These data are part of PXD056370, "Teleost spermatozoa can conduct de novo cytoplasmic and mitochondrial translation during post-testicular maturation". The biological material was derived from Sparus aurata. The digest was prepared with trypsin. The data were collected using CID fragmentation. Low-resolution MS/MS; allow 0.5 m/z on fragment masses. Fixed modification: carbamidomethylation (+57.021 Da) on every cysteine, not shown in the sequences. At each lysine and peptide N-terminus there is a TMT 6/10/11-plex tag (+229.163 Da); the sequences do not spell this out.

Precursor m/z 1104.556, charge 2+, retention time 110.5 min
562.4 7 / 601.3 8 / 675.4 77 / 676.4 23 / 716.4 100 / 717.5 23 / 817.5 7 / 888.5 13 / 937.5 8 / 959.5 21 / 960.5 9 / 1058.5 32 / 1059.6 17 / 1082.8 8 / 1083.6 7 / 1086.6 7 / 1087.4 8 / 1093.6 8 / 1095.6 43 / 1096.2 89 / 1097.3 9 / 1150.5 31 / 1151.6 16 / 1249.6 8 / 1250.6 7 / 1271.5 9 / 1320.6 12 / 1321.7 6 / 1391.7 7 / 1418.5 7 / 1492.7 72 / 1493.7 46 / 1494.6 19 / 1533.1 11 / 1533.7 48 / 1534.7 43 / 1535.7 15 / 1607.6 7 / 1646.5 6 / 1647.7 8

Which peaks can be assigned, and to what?
y6 = 675.4, y8 = 937.5, y10 = 1093.6, y11 = 1150.5, y12 = 1249.6, y13 = 1320.6, y14 = 1391.7, y15 = 1492.7, y16 = 1607.6, b5 = 601.3, b6 = 716.4, b7 = 817.5, b8 = 888.5, b9 = 959.5, b10 = 1058.5, b13 = 1271.5, b15 = 1533.7, parent-H2O++ = 1095.6, y6 isotope = 676.4, b6 isotope = 717.5, b9 isotope = 960.5, b10 isotope = 1059.6, y11 isotope = 1151.6, y12 isotope = 1250.6, y13 isotope = 1321.7, y15 isotope = 1493.7, b15 isotope = 1534.7

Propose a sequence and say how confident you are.
GTGGVDTAAVGGVFDISNADR
Confidence in the match: confident, 99%

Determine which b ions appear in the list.
b5, b6, b7, b8, b9, b10, b13 and b15.

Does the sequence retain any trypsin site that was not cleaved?
Zero missed sites.

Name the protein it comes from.
creatine kinase (CKB, A0A671XBF3), residues 327 to 347.